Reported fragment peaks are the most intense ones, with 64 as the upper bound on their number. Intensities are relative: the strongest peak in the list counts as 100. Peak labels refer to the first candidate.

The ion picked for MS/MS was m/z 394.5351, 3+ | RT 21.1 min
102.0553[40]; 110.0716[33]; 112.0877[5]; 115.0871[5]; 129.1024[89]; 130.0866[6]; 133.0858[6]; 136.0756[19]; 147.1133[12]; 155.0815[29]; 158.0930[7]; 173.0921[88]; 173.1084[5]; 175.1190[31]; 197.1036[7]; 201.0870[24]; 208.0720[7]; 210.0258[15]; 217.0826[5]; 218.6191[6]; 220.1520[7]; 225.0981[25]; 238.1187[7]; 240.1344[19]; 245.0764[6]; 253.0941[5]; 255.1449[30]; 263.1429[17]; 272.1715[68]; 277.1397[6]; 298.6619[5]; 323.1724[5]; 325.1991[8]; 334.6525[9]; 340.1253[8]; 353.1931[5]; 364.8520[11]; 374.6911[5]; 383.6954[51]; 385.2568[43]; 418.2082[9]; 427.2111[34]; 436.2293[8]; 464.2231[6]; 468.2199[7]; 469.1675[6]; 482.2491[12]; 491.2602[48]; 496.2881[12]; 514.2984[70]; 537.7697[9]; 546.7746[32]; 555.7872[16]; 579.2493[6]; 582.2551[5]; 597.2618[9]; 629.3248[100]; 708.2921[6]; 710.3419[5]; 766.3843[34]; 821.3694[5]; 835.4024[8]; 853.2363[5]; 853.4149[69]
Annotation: 175.1190 (y1 +R); 272.1715 (y2 +P); 385.2568 (y3 +L); 514.2984 (y4 +E); 629.3248 (y5 +D); 766.3843 (y6 +H); 383.6954 (y6++); 853.4149 (y7 +S); 427.2111 (y7++); 491.2602 (y8++ +K); 201.0870 (b2 +AE); 277.1397 (b5++ +KSH); 334.6525 (b6++ +D); 158.0930 (y1-NH3); 255.1449 (y2-NH3); 496.2881 (y4-H2O); 374.6911 (y6-H2O++); 835.4024 (y7-H2O); 418.2082 (y7-H2O++); 482.2491 (y8-H2O++); 546.7746 (y9-H2O++); 173.0921 (a2); 197.1036 (int. SH-CO); 217.0826 (int. DE-CO); 225.0981 (int. SH); 245.0764 (int. DE); 253.0941 (int. HD); 340.1253 (int. SHD); 353.1931 (int. KSH); 468.2199 (int. KSHD); 469.1675 (int. SHDE); 102.0553 (imm. E); 110.0716 (imm. H); 112.0877 (imm. R-NH3)
Top hit: AEKSHDELPR
Conf.: 99%
Modified residues: none
Calculated mass: 1180.5836 Da
Bond coverage: 8 of 9
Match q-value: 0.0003
Observed mass: 1180.583 Da
Order not fixed by the main ion series: A1-E2

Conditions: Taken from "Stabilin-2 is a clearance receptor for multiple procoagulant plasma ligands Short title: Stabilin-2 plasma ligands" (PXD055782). Derived from Homo sapiens. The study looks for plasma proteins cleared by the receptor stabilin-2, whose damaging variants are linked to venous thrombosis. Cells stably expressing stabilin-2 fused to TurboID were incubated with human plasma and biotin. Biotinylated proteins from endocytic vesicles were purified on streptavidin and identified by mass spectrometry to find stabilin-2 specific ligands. Streptavidin bead pull-down of biotinylated proteins, on-bead DTT reduction, chloroacetamide alkylation, trypsin digestion, C18 desalting; nano-LC on 50 cm PepMap C18, 180 min gradient, Q Exactive HF data-dependent MS/MS. Recorded for this sample: material: cultured cells incubated with human plasma; treatment: human plasma and biotin (TurboID proximity labeling); extract: streptavidin pull-down of biotinylated proteins. Proteolytic enzyme: trypsin. Fragmentation technique: HCD.